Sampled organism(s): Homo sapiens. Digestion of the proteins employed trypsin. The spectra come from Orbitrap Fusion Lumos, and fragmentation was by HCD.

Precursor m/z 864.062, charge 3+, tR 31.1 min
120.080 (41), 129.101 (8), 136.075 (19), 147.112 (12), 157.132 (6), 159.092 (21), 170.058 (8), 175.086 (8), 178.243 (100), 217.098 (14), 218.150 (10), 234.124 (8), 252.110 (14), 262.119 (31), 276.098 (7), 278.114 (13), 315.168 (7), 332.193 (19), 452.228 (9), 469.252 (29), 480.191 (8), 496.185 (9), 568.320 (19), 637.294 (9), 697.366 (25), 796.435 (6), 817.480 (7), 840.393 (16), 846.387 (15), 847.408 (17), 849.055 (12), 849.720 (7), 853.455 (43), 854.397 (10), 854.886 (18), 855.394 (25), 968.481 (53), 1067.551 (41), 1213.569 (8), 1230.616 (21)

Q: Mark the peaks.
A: 147.11 = y1 +K, 218.15 = y2 +A, 332.19 = y3 +N, 469.25 = y4 +H, 568.32 = y5 +V, 697.37 = y6 +E, 796.44 = y7 +V, 853.46 = y8 +G, 968.48 = y9 +D, 1067.55 = y10 +V, 1230.62 = y11 +Y, 129.10 = y1-H2O, 315.17 = y3-NH3, 452.23 = y4-NH3, 234.12 = internal-FN-CO, 252.11 = internal-HN, 262.12 = internal-FN, 120.08 = Imm-F, 136.08 = Imm-Y, 159.09 = Imm-W

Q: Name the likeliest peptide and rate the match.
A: SQEDPEVQFNWYVDGVEVHNAK
Match confidence: very strong, 99%